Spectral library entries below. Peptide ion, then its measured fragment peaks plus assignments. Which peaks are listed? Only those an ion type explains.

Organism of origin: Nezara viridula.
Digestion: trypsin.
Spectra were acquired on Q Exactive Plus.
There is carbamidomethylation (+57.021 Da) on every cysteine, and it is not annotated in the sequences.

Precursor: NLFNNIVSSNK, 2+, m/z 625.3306
x:87.055 | h:35 | id:a1+
x:120.081 | h:283 | id:F immonium
x:129.102 | h:109 | id:y1-H2O+
x:147.112 | h:53 | id:y1+
x:200.139 | h:999 | id:a2+
x:228.134 | h:343 | id:b2+
x:229.092 | h:28 | id:internal NN
x:261.156 | h:70 | id:y2+
x:262.118 | h:47 | id:internal FN
x:342.174 | h:54 | id:internal NNI
x:348.188 | h:103 | id:y3+
x:357.192 | h:28 | id:b3-H2O+
x:375.202 | h:158 | id:b3+
x:376.160 | h:57 | id:internal FNN
x:435.219 | h:354 | id:y4+
x:461.247 | h:27 | id:a4+
x:489.244 | h:51 | id:b4+
x:534.287 | h:255 | id:y5+
x:647.369 | h:91 | id:y6+
x:761.413 | h:106 | id:y7+
x:858.427 | h:42 | id:y8-NH3+
x:875.456 | h:306 | id:y8+
x:1022.525 | h:509 | id:y9+
Chance of being right: 0.99

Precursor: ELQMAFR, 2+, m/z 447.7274
x:84.045 | h:115 | id:E-H2O immonium
x:86.097 | h:999 | id:L/I immonium
x:101.071 | h:206 | id:Q immonium
x:102.055 | h:42 | id:a1+
x:120.081 | h:98 | id:F immonium
x:175.119 | h:179 | id:y1+
x:215.138 | h:256 | id:a2+
x:225.123 | h:96 | id:b2-H2O+
x:322.187 | h:143 | id:y2+
x:353.181 | h:247 | id:b3-H2O+
x:393.223 | h:276 | id:y3+
x:524.264 | h:351 | id:y4+
x:635.295 | h:108 | id:y5-NH3+
x:652.321 | h:250 | id:y5+
Chance of being right: 0.99

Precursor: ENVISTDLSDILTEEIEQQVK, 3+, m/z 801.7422
x:201.123 | h:154 | id:internal IS
x:226.082 | h:169 | id:b2-H2O+
x:229.117 | h:105 | id:internal DL
x:231.096 | h:169 | id:internal TE
x:244.093 | h:729 | id:b2+
x:246.181 | h:171 | id:y2+
x:325.151 | h:368 | id:b3-H2O+
x:343.161 | h:773 | id:b3+
x:360.142 | h:93 | id:internal TEE
x:374.238 | h:143 | id:y3+
x:417.200 | h:153 | id:internal ISTD
x:438.233 | h:300 | id:b4-H2O+
x:456.244 | h:307 | id:b4+
x:484.287 | h:105 | id:y4-H2O+
x:502.297 | h:364 | id:y4+
x:631.338 | h:848 | id:y5+
x:744.424 | h:637 | id:y6+
x:759.357 | h:359 | id:b7+
x:873.472 | h:678 | id:y7+
x:1002.510 | h:792 | id:y8+
x:1074.493 | h:413 | id:b10+
x:1086.532 | h:109 | id:y9-NH3+
x:1103.561 | h:999 | id:y9+
x:1187.582 | h:144 | id:b11+
x:1216.644 | h:576 | id:y10+
Chance of being right: 0.99